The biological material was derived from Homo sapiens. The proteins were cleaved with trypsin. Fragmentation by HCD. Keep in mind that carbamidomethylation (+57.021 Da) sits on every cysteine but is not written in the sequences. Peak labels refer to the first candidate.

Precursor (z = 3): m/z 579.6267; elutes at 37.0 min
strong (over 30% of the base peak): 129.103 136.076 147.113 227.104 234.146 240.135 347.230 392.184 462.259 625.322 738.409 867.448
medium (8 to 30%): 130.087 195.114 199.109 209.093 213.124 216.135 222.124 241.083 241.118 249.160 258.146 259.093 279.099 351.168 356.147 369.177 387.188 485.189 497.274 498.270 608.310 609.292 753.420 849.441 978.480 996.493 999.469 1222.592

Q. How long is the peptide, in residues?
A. It has 14 residues.

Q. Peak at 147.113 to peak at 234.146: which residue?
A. The spacing comes out at 87.033. That corresponds to serine (S), residue mass 87.032.

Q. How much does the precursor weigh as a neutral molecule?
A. From (m/z − 1.00728) × 3 we get 1735.858 Da.

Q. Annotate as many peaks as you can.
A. 147.113 [y1 +K], 234.146 [y2 +S], 347.230 [y3 +L], 462.259 [y4 +D], 625.322 [y5 +Y], 738.409 [y6 +L], 867.448 [y7 +E], 996.493 [y8 +E], 1222.592 [y10 +PE], 258.146 [b2 +KE], 999.469 [b8], 129.103 [y1-18], 130.087 [y1-17], 216.135 [y2-18], 849.441 [y7-18], 978.480 [y8-18], 240.135 [b2-18], 241.118 [b2-17], 497.274 [b4-18], 199.109 [int. EP-28], 209.093 [int. EP-18], 227.104 [int. EP], 241.083 [int. EE-18], 259.093 [int. EE], 279.099 [int. YD], 356.147 [int. EPE], 369.177 [int. EKE-18], 387.188 [int. EKE], 392.184 [int. LYD], 485.189 [int. EPEE], 136.076 [imm. Y]

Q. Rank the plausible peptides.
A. KEKEPEEELYDLSK
Confidence: 99%
Other candidates: none found

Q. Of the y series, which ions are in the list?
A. y1, y2, y3, y4, y5, y6, y7, y8 and y10.

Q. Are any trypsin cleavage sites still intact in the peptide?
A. 2, located after K1 and K3.

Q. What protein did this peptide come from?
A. Fermitin family homolog 3 (FERMT3, Q86UX7), residues 153 to 166.

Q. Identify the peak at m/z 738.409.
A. m/z 738.409, ion y6, the last 6 residues (LYDLSK), charge 1+.